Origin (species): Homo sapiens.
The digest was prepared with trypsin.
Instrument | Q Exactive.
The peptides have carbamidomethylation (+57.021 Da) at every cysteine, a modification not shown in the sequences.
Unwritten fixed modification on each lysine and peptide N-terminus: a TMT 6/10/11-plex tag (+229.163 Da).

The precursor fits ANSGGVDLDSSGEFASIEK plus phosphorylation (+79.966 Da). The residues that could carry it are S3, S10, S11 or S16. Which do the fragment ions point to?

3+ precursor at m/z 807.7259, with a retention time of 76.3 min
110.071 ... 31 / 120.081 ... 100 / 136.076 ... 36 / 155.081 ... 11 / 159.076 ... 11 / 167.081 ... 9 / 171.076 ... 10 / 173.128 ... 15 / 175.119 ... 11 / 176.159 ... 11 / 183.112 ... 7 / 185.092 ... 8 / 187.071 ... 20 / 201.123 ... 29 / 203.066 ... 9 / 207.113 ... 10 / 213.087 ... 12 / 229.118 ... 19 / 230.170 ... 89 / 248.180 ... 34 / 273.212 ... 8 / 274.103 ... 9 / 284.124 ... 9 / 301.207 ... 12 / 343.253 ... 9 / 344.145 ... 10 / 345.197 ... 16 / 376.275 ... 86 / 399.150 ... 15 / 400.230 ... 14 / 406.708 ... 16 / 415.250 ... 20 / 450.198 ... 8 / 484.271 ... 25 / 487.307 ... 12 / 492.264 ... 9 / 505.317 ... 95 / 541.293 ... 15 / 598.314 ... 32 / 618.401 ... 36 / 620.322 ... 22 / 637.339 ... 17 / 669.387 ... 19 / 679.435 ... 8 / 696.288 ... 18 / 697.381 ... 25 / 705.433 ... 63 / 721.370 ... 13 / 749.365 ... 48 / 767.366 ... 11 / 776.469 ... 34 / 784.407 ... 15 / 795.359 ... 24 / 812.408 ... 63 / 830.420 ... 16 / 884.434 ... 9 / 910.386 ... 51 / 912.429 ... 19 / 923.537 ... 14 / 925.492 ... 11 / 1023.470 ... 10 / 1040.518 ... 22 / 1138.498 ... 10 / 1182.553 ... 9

When tested against b5 at 696.288, b6 at 795.359 and b7 at 910.386, the placement at S3 holds and the placement at S10 does not. b5 at 696.288, b6 at 795.359 and b7 at 910.386 will fit S3 but will not fit S11. S3, not S16, is consistent with y4 at 705.433, y5 at 776.469 and b7 at 910.386. The peptide is ANS[+79.9663]GGVDLDSSGEFASIEK, with the modification on S3.

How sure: firm, 99%
Peak identities:
immonium F: 120.081
int AS: 159.076
int SI-CO: 173.128
int SI-H2O: 183.112
int GE: 187.071
int SI: 201.123
int DS: 203.066
int DL: 229.118
tag ion: 230.170
a1: 273.212
int SGE: 274.103
b1: 301.207
int DLD: 344.145
y1: 376.275
b2: 415.250
b3-H3PO4: 484.271
y2-H2O: 487.307
y2: 505.317
b4-H3PO4: 541.293
b5-H3PO4: 598.314
y3: 618.401
b5: 696.288
b6-H3PO4: 697.381
y4: 705.433
a6: 767.366
y5: 776.469
b6: 795.359
b7-H3PO4: 812.408
b7: 910.386
y6: 923.537
b8-H3PO4: 925.492
b8: 1023.470
b9-H3PO4: 1040.518
b9: 1138.498